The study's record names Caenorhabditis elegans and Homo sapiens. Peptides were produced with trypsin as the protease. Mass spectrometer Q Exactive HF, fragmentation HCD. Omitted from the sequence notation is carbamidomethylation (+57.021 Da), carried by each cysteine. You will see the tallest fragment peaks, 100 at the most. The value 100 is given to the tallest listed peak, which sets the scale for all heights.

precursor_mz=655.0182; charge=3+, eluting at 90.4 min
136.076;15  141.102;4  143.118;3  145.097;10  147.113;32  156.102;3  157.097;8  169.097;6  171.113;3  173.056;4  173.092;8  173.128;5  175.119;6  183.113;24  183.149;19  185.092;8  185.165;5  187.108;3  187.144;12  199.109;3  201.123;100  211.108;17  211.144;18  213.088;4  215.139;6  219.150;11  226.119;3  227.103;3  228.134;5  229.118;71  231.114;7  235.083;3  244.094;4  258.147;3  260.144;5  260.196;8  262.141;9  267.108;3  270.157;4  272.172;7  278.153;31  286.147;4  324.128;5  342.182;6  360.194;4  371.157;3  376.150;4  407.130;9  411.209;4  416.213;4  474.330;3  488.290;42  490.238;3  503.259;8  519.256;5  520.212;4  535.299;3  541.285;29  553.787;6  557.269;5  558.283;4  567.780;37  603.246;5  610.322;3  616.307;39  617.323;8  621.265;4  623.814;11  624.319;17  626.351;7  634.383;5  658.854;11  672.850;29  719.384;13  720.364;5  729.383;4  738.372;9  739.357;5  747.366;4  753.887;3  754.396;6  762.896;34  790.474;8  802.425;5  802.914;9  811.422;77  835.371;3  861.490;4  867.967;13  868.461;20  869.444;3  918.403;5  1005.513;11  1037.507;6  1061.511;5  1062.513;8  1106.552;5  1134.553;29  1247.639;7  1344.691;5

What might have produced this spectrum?
EVLPSGELRVEHEPIMK
Posterior probability: 99%

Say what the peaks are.
147.113 = y1, 157.097 = int. PS-CO, 183.149 = int. LP-CO, 185.092 = int. PS, 199.109 = int. EP-CO, 201.123 = a2, 211.108 = b2-H2O, 211.144 = int. LP, 227.103 = int. EP, 229.118 = b2, 260.144 = y2-H2O, 267.108 = int. EH, 278.153 = y2, 342.182 = int. PIM, 371.157 = int. PSGE, 488.290 = y4, 541.285 = y14+++, 626.351 = y10++, 719.384 = y12++, 738.372 = b13++, 753.887 = y13-H2O++, 754.396 = y6, 762.896 = y13++, 802.425 = y14-H2O++, 802.914 = y14-NH3++, 811.422 = y14++, 867.967 = y15++, 868.461 = y15++ M+1